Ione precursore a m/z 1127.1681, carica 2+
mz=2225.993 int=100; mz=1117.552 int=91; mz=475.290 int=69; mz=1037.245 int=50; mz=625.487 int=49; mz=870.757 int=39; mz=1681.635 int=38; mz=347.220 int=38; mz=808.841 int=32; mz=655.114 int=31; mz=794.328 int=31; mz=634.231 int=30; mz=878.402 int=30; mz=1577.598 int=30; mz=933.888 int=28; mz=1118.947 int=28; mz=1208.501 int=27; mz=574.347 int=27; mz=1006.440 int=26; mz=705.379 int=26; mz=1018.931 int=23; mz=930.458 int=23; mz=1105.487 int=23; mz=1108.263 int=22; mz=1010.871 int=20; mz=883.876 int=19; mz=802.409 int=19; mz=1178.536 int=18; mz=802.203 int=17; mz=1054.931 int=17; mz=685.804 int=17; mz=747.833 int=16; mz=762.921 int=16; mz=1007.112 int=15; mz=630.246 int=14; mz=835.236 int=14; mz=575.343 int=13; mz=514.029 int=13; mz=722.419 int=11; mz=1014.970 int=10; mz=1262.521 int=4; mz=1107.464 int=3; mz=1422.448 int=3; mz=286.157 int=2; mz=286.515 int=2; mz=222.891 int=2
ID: FKLWLLNALEGVPALLQISK, 60%
Precursor neutral mass: 2252.322 Da
Fragment annotation:
| m/z | ion |
|---|---|
| 475.290 | y4 |
| 575.343 | b4 |

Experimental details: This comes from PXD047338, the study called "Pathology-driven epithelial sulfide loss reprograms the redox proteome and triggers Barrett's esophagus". Sample species: Homo sapiens. Recorded for this sample: material: esophageal biopsy. The peptides result from digestion with trypsin. The mass spectrometer was timsTOF Pro 2.